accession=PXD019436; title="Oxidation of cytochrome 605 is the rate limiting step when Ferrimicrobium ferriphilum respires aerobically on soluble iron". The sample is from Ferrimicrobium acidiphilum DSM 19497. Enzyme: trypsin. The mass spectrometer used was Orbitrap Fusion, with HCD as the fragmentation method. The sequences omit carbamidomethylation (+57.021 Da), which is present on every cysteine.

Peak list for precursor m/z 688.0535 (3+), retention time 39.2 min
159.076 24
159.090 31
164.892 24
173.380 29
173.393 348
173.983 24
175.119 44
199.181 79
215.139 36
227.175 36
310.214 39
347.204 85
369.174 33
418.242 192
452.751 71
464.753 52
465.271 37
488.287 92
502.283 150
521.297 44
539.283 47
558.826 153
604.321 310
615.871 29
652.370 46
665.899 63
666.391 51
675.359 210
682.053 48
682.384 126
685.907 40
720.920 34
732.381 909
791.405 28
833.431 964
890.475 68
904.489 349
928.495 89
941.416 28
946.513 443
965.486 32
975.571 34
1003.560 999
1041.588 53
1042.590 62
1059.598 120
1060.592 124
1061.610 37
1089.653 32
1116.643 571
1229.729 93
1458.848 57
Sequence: LITHPGVDAVILTGAWATAR
Conf.: confident
Modifications: none; Error: +0.8 ppm; Share of listed intensity explained: 86%; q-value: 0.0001; From protein: L-glutamate gamma-semialdehyde dehydrogenase (rocA1, A0A0D8FXG3); Protein positions: 708-727; Protein's organism: Ferrimicrobium acidiphilum; Residues the ladder does not order: T3-A9, T18-A19
Annotation: 159.08 -> int. TG, 159.09 -> immonium W, 175.12 -> y1, 199.18 -> a2, 215.14 -> int. IT, 227.18 -> b2, 310.21 -> b3-H2O, 347.20 -> y3, 418.24 -> y4, 452.75 -> b9^2, 464.75 -> y9-H2O^2, 502.28 -> b10^2, 521.30 -> y10-H2O^2, 539.28 -> int. PGVDAV, 558.83 -> b11^2, 604.32 -> y5, 675.36 -> y6, 682.05 -> p-H2O^3, 682.38 -> p-NH3^3, 720.92 -> b15-H2O^2, 732.38 -> y7, 833.43 -> y8, 904.49 -> b9, 928.50 -> y9-H2O, 946.51 -> y9, 975.57 -> a10, 1003.56 -> b10, 1041.59 -> y10-H2O, 1042.59 -> y10-H2O+i, 1059.60 -> y10, 1060.59 -> y10+i, 1116.64 -> b11, 1229.73 -> b12